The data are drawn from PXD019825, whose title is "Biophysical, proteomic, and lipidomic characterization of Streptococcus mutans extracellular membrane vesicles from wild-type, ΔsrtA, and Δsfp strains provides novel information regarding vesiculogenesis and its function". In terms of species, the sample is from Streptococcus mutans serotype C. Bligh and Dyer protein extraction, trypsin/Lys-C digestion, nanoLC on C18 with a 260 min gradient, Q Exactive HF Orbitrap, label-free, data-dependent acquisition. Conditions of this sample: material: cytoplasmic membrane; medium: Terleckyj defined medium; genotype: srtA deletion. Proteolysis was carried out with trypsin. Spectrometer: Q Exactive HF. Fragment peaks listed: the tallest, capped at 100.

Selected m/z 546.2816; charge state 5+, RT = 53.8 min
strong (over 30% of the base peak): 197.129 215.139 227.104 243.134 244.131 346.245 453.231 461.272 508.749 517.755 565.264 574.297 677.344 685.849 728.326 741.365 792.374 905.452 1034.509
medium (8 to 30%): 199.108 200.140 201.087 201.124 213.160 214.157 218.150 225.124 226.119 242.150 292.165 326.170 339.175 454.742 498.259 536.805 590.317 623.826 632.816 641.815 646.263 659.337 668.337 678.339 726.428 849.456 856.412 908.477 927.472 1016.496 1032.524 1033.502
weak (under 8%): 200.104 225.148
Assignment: SAYKDYKPEVTAQVIQ[Deamidated]LDSEDKAK
Probability correct: 95%
PTMs: deamidation on Q16
Share of listed intensity explained: 81%
From protein: Foldase protein PrsA (prsA, Q8CVC6)
Protein positions: 138-161
Identified fragments: y_2 at 218.150; y_3 at 346.245; y_4 at 461.272; y_5 at 590.317; y_6 at 677.344; y_6^2 at 339.175; y_7 at 792.374; y_8 at 905.452; y_8^2 at 453.231; y_9 at 1034.509; y_9^2 at 517.755; y_10^2 at 574.297; y_11^2 at 623.826; b_5 at 565.264; b_6 at 728.326; b_7 at 856.412; b_11^2 at 641.815; b_13^2 at 741.365; y_2-18 at 200.140; y_2-17 at 201.124; y_6-18 at 659.337; y_9-18 at 1016.496; y_9-18^2 at 508.749; y_17-18^2 at 927.472; b_11-18^2 at 632.816; b_12-18^2 at 668.337; int(PE-28) at 199.108; int(AQ) at 200.104; int(VI) at 213.160; int(IQ[Deamidated]-28) at 215.139; int(PE) at 227.104; int(IQ[Deamidated]) at 243.134; int(KD) at 244.131; int(YK) at 292.165; int(PEV) at 326.170; int(PEVTA) at 498.259